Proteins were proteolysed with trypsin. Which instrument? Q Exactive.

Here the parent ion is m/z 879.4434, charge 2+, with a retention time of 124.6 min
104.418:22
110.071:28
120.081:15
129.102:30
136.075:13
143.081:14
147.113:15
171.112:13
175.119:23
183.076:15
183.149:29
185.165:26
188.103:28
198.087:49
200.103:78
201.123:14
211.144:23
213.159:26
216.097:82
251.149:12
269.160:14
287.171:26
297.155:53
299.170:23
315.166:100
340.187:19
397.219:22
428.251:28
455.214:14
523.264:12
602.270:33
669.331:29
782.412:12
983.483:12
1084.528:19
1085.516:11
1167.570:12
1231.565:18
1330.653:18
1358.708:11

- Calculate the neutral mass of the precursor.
  First m/z − 1.00728, then × 2: 1756.872 Da.

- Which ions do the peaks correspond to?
  397.219 y3 | 669.331 y6 | 782.412 y7 | 983.483 y9 | 1084.528 y10 | 1231.565 y11 | 1330.653 y12 | 216.097 b2 | 315.166 b3 | 428.251 b4 | 1167.570 y11-CH4SO | 198.087 b2-H2O | 297.155 b3-H2O | 188.103 a2 | 287.171 a3 | 171.112 int. LG | 185.165 int. VI-CO | 201.123 int. TV | 213.159 int. VI | 251.149 int. HI | 110.071 Imm-H

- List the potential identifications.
  1. NTVIVM[+15.9949]TSNLGSQHIQ (confidence 0.99)

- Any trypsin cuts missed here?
  No site was missed.